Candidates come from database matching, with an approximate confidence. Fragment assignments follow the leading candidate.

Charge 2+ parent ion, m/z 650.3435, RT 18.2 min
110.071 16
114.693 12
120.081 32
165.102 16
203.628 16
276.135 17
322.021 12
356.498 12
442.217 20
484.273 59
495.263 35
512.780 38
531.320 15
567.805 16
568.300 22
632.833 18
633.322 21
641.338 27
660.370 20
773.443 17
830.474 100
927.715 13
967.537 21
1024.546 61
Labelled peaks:
- 531.320: y_5
- 660.370: y_6
- 773.443: y_7
- 830.474: y_8
- 967.537: y_9
- 484.273: y_9^2+
- 1024.546: y_10
- 512.780: y_10^2+
- 276.135: b_2
- 567.805: y_11-H2O^2+
- 568.300: y_11-NH3^2+
- 641.338: p-H2O^2+
- 110.071: Imm-H
- 120.081: Imm-F
Best hit: FQGHGIELGVSR
Estimated confidence: confident
Precursor mass error: -0.5 ppm; Bonds covered: 6 of 11; Source protein: V-type ATP synthase beta chain (atpB, A0A4P9C4Y7); Position in protein: 72-83; Taxon: Eubacterium maltosivorans

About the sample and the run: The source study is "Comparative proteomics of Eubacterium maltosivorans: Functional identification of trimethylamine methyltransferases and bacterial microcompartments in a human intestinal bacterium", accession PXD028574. Sample organism: Eubacterium maltosivorans. Recorded for this sample: material: cells; medium: basal medium with 2.5 g/L peptone and 2.5 g/L yeast extract; treatment: betaine; dose: 20 mM; time: late exponential phase. Proteolysis: trypsin. Note that the data were acquired on Orbitrap Exploris 480 with HCD fragmentation.